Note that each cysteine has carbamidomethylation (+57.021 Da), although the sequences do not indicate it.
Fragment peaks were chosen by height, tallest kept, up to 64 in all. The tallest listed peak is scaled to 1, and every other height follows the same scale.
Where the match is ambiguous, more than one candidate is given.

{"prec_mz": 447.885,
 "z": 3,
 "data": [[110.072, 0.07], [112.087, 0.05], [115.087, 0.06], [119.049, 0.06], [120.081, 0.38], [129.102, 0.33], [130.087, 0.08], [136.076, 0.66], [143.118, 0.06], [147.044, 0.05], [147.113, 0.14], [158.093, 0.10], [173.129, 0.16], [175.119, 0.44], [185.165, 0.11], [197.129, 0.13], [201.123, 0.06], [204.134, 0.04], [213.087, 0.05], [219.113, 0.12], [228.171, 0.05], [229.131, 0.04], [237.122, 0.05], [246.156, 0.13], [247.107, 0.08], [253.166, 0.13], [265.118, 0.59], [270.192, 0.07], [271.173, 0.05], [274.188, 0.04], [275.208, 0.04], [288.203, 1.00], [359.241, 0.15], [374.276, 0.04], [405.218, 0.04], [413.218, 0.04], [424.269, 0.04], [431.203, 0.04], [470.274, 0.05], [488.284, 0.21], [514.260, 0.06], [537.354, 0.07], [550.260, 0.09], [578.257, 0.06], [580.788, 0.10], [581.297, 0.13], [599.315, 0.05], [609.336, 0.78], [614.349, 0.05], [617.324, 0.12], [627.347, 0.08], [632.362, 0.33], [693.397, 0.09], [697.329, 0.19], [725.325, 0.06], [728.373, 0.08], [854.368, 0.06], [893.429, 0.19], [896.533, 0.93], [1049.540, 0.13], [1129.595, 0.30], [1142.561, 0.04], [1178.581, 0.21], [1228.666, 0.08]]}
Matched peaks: 175.119 (y1 +R); 246.156 (y2 +A); 359.241 (y3 +L); 488.284 (y4 +E); 617.324 (y5 +E); 893.429 (y7 +EF); 1049.540 (y8 +R); 1178.581 (y9 +E); 578.257 (b4); 725.325 (b5 +F); 854.368 (b6 +E); 158.093 (y1-17); 229.131 (y2-17); 470.274 (y4-18); 599.315 (y5-18); 580.788 (y9-18(2+)); 431.203 (b3-18); 265.118 (a2); 550.260 (a4); 697.329 (a5); 112.087 (imm. R-17); 120.081 (imm. F); 136.076 (imm. Y)
Interpretation: YEREFEELAR [0.99]
Calculated mass: 1340.6361 Da
Explained intensity: 40%
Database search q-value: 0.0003
Protein match: Caffeic acid O-methyltransferase (LOC100838607, I1I1F5)
Protein's organism: Brachypodium distachyon
Order not shown by the fragments: none

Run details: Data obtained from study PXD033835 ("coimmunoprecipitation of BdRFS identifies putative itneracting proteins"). The sample analysed here came from Brachypodium distachyon. The digestion used trypsin. MS/MS acquired on Q Exactive HF. Fragment m/z values are singly charged equivalents where a charge could be assigned, and as recorded otherwise.